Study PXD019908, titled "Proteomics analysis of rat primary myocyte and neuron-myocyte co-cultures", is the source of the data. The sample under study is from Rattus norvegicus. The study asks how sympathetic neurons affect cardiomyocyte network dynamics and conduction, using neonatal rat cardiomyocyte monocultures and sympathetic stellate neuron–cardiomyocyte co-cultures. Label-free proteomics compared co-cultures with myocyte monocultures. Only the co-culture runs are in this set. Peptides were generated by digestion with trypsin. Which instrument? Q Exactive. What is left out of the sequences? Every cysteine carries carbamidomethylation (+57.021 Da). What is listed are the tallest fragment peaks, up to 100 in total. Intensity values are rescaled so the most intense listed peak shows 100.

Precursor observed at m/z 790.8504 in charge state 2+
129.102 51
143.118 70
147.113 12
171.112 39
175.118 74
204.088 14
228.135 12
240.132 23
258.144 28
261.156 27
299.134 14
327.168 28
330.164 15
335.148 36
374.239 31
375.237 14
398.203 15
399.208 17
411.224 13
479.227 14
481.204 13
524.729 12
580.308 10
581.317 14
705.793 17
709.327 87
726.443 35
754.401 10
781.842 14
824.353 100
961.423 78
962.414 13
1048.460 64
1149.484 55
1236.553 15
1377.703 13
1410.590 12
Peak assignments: 143.12: a2 | 171.11: b2 | 175.12: y1 | 240.13: b3-H2O | 258.14: b3 | 327.17: b4-H2O | 375.24: y3 | 481.20: y8^2 | 524.73: y9^2 | 705.79: y13^2 | 709.33: y6 | 781.84: precursor-H2O^2 | 824.35: y7 | 961.42: y8 | 1048.46: y9 | 1149.48: y10 | 1410.59: y13
Sequence: GLSSSTSHDSSCSLR
Confidence in the match: 99%
Precursor error: -2.2 ppm
Protein: Sad1 and UNC84 domain containing 1 (Sun1, A0A8I6A5F2)
Protein's organism: Rattus norvegicus
Measured neutral mass: 1579.686 Da